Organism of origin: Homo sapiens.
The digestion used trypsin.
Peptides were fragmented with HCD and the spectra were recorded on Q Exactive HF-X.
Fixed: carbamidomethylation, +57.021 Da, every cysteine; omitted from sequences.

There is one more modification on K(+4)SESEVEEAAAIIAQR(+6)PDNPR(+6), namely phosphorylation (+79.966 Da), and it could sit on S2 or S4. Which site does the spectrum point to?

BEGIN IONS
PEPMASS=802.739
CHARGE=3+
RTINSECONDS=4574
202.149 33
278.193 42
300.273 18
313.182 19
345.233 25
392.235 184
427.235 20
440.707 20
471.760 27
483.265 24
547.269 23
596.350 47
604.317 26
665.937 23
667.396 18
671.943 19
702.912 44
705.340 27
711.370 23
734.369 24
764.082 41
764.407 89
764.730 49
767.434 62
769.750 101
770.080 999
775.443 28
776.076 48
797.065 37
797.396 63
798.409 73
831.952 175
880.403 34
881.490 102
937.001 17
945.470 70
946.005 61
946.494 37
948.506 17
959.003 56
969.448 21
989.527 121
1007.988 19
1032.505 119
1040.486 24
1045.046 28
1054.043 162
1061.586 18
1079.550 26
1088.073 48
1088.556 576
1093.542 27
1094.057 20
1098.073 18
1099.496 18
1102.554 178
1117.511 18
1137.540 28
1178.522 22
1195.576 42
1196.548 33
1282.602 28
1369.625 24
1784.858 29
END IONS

Site = S2; peptide = K(+4)S(ph)ESEVEEAAAIIAQR(+6)PDNPR(+6). On the basis of y18++ at 989.527 and y19++ at 1054.043, the site that fits is S2, not S4.

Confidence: 98%
Fragment assignments: [(278.193, "y2+"), (392.235, "y3+"), (604.317, "y5+"), (483.265, "y8++"), (596.350, "y10++"), (667.396, "y12++"), (702.912, "y13++"), (767.434, "y14++"), (831.952, "y15++"), (881.490, "y16++"), (946.005, "y17++"), (989.527, "y18++"), (1054.043, "y19++"), (1137.540, "y20++"), (1007.988, "b18++"), (948.506, "y8-NH3+"), (1061.586, "y9-NH3+"), (937.001, "y17-H2O++"), (1045.046, "y19-H2O++"), (1088.556, "y20-H3PO4++"), (202.149, "b2-H3PO4+"), (547.269, "b5-H3PO4+"), (1117.511, "b11-H3PO4+"), (1784.858, "b16-H2O+"), (959.003, "b18-H3PO4++"), (770.080, "p-H3PO4+++"), (797.065, "p-NH3+++"), (797.396, "p-NH3+++ isotope")]